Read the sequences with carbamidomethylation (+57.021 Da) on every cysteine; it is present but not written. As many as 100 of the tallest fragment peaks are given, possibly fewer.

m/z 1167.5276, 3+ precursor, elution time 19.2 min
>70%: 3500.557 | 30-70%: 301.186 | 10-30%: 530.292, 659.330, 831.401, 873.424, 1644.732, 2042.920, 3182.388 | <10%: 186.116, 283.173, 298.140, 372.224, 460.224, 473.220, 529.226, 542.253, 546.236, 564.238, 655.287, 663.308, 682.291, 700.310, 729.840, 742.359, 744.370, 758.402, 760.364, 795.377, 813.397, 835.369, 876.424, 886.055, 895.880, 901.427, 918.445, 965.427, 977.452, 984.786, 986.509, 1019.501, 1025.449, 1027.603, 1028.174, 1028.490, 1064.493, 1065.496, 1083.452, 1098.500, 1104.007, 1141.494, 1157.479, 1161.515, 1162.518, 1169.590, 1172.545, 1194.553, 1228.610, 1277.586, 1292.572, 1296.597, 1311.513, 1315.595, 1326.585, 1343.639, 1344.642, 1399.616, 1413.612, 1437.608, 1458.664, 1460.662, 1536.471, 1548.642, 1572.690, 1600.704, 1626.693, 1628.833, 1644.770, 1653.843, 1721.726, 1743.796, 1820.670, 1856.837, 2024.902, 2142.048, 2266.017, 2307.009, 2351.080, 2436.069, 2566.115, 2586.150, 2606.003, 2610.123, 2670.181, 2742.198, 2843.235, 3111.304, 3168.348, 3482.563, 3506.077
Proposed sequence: VTDTELTASFETYNGQVADDDNQIDVEGTAPGK (99%)
Mods: none
Molecular formula: C147H226N38O61
Error: -4.0 ppm
Protein match: Cell surface glycoprotein (csg, P0DME1)
Protein positions: 539-571
Neutral mass: 3499.561 Da
Residues the ladder does not order: V1-E5, T12-Y13, G15-Q16, A18-D19, N22-Q23, V26-E27, G28-T29, P31-K33
Matched peaks:
* 3500.557 = parent
* 301.186 = y3
* 659.330 = b6
* 873.424 = y9
* 530.292 = y6
* 1644.732 = y16
* 2042.920 = b19
* 3182.388 = b30-18
* 831.401 = b8
* 2307.009 = y22
* 986.509 = y10
* 372.224 = y4
* 1194.553 = b11
* 813.397 = b8-18
* 546.236 = b5
* 1743.796 = y17
* 742.359 = b7-18
* 2436.069 = y23
* 758.402 = y8
* 1458.664 = b13
* 2670.181 = y25
* 918.445 = b9
* 1161.515 = parent-18^3+
* 1572.690 = b14
* 1326.585 = y25-18^2+
* 1277.586 = b12-18
* 729.840 = y14^2+
* 2024.902 = b19-18
* 663.308 = y13-18^2+
* 1626.693 = y16-18
* 1344.642 = y13 iso1
* 3111.304 = b29-18
* 298.140 = b3-18
* 1343.639 = y13
* 1856.837 = b17
* 283.173 = y3-18
* 760.364 = b7
* 1065.496 = b10
* 2566.115 = y24-17
* 1228.610 = y12
* 2610.123 = b24-18

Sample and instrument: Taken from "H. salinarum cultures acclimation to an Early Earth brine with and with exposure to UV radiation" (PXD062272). The biological source of the sample is Halobacterium salinarum NRC-1. Sample conditions: strain: NRC-1; material: cell envelope extract; extract: cell envelope proteins, tryptic digest. Digestion: trypsin. Mass spectrometer used: maXis.